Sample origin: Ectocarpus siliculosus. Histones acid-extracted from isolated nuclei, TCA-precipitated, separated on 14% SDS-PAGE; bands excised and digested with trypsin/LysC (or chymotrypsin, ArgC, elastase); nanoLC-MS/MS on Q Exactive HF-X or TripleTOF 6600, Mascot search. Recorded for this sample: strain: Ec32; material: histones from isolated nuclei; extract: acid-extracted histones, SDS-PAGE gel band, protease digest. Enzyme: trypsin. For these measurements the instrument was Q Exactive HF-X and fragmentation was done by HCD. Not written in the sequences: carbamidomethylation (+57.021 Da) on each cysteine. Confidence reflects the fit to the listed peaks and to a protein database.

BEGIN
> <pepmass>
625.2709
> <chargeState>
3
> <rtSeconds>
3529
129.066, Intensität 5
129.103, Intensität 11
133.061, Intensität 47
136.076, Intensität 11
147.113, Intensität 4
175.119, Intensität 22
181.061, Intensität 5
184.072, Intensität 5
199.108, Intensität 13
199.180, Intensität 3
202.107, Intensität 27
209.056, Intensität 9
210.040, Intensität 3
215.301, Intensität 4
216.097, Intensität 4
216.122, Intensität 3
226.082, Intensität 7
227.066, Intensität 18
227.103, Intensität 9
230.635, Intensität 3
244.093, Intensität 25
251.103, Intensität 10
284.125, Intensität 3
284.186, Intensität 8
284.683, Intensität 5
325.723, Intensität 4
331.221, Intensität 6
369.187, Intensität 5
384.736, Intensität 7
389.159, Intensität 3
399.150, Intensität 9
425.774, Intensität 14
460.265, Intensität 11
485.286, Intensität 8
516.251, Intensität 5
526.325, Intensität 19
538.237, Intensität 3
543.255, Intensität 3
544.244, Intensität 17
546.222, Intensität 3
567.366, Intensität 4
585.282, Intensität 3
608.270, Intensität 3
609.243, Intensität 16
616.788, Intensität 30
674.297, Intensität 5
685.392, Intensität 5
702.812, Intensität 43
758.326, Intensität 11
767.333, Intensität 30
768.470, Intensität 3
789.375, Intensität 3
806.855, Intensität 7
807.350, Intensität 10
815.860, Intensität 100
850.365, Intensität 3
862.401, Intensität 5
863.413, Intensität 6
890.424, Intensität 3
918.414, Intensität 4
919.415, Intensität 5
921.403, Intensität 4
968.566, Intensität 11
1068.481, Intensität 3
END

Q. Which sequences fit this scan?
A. DQPEGDFFAEYDERR [0.99]

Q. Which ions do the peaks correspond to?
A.
imm. Y	136.08
y1	175.12
internal PE-CO	199.11
a2	216.10
b2-H2O	226.08
b2-NH3	227.07
internal PE	227.10
y3(2+)	230.64
b2	244.09
internal PEG	284.13
y2	331.22
internal PEGD	399.15
y3	460.27
y8(2+)	543.26
y13(3+)	544.24
internal PEGDF	546.22
y9-NH3(2+)	608.27
y9(2+)	616.79
y10(2+)	674.30
y11(2+)	702.81
y12-H2O(2+)	758.33
y12(2+)	767.33
y13-H2O(2+)	806.86
y13-NH3(2+)	807.35
y13(2+)	815.86
y6-NH3	850.37
y7-NH3	921.40
y8-NH3	1068.48